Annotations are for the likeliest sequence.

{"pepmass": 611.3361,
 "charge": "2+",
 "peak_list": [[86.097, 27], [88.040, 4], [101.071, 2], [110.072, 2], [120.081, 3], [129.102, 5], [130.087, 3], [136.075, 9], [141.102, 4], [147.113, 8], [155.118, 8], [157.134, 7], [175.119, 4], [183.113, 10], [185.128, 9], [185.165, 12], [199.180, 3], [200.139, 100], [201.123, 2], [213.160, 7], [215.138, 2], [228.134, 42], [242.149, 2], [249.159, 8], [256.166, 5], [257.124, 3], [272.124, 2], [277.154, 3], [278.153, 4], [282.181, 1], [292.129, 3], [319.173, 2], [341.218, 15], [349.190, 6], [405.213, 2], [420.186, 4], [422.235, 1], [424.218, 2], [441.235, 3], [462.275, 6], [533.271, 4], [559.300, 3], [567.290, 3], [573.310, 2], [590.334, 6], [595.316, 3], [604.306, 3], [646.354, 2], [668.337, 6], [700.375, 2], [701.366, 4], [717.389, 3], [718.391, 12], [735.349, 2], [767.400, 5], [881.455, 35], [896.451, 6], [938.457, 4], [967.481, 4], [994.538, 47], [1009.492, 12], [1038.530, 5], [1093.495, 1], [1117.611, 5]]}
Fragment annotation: 147.11 -> y1 | 278.15 -> y2 | 349.19 -> y3 | 462.28 -> y4 | 590.33 -> y5 | 718.39 -> y6 | 881.46 -> y7 | 441.24 -> y7^2+ | 994.54 -> y8 | 228.13 -> b2 | 341.22 -> b3 | 129.10 -> y1-H2O | 130.09 -> y1-NH3 | 573.31 -> y5-NH3 | 701.37 -> y6-NH3 | 200.14 -> a2 | 157.13 -> int LA-CO | 185.13 -> int LA | 242.15 -> int QL | 249.16 -> int LY-CO | 257.12 -> int QQ | 277.15 -> int LY | 292.13 -> int YQ | 405.21 -> int LYQ | 420.19 -> int YQQ | 533.27 -> int LYQQ | 86.10 -> L/I immonium | 101.07 -> Q immonium | 136.08 -> Y immonium
Hits:
- NILYQQLAMK: high
Mods: none
Elemental formula: C55H92N14O15S
Precursor error: -0.9 ppm
Intensity explained: 73%
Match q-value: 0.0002
Observed mass: 1220.658 Da
Order taken from the database: N1-I2

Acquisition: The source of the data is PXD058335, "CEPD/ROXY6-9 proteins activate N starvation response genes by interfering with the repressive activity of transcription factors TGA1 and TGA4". The analysed material came from Arabidopsis thaliana. Recorded for this sample: strain: Col-0; material: root; treatment: biotin 150 µM, 1 h; extract: streptavidin pull-down of biotinylated proteins. Digestion: trypsin. Analysis was carried out on Q Exactive HF. Fragment m/z values are singly charged equivalents where a charge could be assigned, and as recorded otherwise.